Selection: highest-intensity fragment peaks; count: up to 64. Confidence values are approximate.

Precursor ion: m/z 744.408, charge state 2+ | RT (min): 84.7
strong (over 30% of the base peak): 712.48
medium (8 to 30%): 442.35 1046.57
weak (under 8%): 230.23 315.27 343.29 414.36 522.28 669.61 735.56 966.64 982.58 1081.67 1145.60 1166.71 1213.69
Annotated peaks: y4 = 522.28 | y9 = 1046.57 | y10 = 1145.60 | b1 = 343.29 | b2 = 442.35 | b7 = 966.64 | b9 = 1166.71 | a1 = 315.27 | a2 = 414.36 | parent-H2O²⁺ = 735.56
Assignment: [TMT6plex]-LVPGLQEAEM[Oxidation]R (confidence 0.90)
Formula: C61[13C]4H111N16[15N]O20S | Protein's organism: Homo sapiens | Measured neutral mass: 1486.801 Da

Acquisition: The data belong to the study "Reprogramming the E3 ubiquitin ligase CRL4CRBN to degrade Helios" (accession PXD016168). The sample originates from Homo sapiens. Conditions of this sample: run type: fraction series; strain: Jurkat; material: cells; health: T-cell acute lymphoblastic leukemia cell line; time: 4 hours; tmt channels: vehicle (DMSO) x3, ALV1 1 µM, ALV2 1 µM; fraction: 22. The peptides result from digestion with trypsin. Instrument: Orbitrap Fusion Lumos (fragmentation by CID). MS2 resolution: low (0.5 m/z tolerance).